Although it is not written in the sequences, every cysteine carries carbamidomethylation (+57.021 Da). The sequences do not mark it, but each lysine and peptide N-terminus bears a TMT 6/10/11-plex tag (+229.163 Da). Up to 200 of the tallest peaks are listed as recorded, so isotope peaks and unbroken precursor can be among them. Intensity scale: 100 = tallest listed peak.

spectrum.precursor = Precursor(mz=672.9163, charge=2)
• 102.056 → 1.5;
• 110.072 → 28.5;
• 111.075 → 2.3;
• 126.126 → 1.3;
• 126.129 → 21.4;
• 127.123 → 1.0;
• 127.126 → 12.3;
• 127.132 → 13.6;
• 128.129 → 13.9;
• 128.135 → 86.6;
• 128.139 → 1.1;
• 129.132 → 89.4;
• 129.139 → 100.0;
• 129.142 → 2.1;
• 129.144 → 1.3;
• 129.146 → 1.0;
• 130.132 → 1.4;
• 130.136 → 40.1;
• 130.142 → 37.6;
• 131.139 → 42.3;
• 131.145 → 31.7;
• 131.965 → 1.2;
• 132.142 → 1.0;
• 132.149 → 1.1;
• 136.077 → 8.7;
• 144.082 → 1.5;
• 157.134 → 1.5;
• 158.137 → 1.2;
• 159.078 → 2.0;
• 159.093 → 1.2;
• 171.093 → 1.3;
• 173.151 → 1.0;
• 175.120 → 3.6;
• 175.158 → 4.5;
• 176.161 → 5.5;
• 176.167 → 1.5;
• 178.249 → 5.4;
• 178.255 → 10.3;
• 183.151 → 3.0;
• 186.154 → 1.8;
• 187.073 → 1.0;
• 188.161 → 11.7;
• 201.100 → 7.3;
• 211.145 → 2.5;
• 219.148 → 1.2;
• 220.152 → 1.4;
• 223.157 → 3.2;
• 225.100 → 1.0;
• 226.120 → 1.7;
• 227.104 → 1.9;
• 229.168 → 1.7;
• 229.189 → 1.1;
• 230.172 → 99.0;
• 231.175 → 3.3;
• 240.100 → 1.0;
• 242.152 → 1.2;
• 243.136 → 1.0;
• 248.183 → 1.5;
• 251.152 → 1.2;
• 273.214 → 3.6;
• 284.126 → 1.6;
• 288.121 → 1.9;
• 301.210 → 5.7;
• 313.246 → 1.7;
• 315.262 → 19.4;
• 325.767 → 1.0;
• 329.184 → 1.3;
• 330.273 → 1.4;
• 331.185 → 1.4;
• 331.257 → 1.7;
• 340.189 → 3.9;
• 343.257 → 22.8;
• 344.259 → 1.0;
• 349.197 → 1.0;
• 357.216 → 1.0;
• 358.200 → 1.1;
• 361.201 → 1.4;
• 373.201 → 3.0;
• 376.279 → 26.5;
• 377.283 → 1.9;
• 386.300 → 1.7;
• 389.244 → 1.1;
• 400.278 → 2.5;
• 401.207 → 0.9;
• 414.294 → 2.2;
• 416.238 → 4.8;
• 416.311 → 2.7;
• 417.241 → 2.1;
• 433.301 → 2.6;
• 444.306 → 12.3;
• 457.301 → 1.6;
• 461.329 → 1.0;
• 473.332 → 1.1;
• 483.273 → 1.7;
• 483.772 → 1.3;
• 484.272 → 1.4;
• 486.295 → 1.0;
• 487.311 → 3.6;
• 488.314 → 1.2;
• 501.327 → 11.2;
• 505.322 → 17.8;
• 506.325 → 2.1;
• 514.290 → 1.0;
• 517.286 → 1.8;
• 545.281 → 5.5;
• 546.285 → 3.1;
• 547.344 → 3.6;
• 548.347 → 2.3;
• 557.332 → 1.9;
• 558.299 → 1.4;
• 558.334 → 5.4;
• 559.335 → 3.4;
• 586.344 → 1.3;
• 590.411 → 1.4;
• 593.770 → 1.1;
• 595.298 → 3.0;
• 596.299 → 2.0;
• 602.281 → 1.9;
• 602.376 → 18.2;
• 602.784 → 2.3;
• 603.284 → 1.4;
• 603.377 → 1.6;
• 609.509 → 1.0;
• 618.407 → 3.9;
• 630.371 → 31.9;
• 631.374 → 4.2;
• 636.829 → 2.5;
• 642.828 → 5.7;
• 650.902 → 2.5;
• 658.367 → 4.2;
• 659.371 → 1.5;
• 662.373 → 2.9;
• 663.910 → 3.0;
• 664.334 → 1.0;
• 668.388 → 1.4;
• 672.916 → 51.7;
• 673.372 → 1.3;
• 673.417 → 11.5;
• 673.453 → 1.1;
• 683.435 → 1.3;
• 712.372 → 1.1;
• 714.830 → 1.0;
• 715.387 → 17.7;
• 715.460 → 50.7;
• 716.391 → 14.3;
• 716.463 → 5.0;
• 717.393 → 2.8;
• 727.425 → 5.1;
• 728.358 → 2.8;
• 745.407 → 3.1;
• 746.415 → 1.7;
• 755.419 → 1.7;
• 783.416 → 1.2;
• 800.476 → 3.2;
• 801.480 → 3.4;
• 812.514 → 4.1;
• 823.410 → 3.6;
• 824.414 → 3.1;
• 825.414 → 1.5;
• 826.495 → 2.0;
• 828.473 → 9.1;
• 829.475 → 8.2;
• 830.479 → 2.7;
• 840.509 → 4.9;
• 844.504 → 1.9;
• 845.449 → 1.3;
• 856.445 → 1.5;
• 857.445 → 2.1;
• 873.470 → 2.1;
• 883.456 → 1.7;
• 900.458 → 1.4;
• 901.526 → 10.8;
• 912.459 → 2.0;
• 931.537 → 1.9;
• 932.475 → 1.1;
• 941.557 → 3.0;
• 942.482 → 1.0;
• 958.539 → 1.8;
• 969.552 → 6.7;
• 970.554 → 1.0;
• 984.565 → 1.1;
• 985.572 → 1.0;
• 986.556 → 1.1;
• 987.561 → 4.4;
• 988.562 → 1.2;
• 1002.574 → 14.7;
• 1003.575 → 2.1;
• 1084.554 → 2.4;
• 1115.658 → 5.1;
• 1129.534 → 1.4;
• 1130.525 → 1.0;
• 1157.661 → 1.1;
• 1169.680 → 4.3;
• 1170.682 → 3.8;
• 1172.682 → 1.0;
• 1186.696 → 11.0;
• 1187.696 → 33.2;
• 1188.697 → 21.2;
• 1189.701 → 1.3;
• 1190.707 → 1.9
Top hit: LTGQ[+0.9840]PLEK
Assignment confidence: 99%
Other contenders: none close
Calculated monoisotopic mass: 1343.8066 Da | Mass error: +8.5 ppm | Intensity explained: 69% | Cleavages seen: 7 of 7 | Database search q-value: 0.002 | Residues whose order the peaks leave open: none
Peak labels:
376.279 → y1+
505.322 → y2+
618.407 → y3+
715.460 → y4+
844.504 → y5+
901.526 → y6+
1002.574 → y7+
343.257 → b1+
444.306 → b2+
501.327 → b3+
630.371 → b4+
727.425 → b5+
840.509 → b6+
969.552 → b7+
487.311 → y2-H2O+
826.495 → y5-H2O+
984.565 → y7-H2O+
315.262 → a1+
416.311 → a2+
473.332 → a3+
602.376 → a4+
812.514 → a6+
941.557 → a7+
663.910 → prec-H2O++
672.916 → prec++
284.126 → internal-GQ[+0.9840]P
288.121 → internal-TGQ[+0.9840]
340.189 → internal-Q[+0.9840]PL
102.056 → E immonium
230.172 → whole tag
126.126 → reporter ion
126.129 → reporter ion
127.123 → reporter ion
127.126 → reporter ion
127.132 → reporter ion
128.129 → reporter ion
128.135 → reporter ion
128.139 → reporter ion
129.132 → reporter ion
129.139 → reporter ion
129.142 → reporter ion
129.144 → reporter ion
130.132 → reporter ion
130.136 → reporter ion
130.142 → reporter ion
131.139 → reporter ion
131.145 → reporter ion
132.142 → reporter ion 13C
132.149 → reporter ion 13C
231.175 → whole tag 13C
344.259 → b1+ 13C
377.283 → y1+ 13C
488.314 → y2-H2O+ 13C
506.325 → y2+ 13C
603.377 → a4+ 13C
631.374 → b4+ 13C
673.417 → prec++ 13C
716.463 → y4+ 13C
970.554 → b7+ 13C
985.572 → y7-H2O+ 13C
1003.575 → y7+ 13C

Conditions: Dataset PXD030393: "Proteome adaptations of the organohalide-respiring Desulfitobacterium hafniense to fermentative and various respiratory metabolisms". This sample is of Desulfitobacterium hafniense DCB-2 origin. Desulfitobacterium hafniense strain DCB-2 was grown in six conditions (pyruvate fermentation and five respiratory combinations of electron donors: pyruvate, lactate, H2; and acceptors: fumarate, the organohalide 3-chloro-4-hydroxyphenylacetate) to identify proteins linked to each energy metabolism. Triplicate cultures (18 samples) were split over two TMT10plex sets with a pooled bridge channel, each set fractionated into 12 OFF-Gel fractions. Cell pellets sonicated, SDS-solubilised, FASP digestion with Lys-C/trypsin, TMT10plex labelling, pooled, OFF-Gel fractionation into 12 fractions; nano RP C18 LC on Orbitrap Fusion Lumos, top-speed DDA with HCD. The sample: strain: DCB-2; material: cells; extract: OFF-Gel peptide fraction; fraction: 02. For digestion, trypsin was used. Data were collected with HCD fragmentation on Orbitrap Fusion Lumos.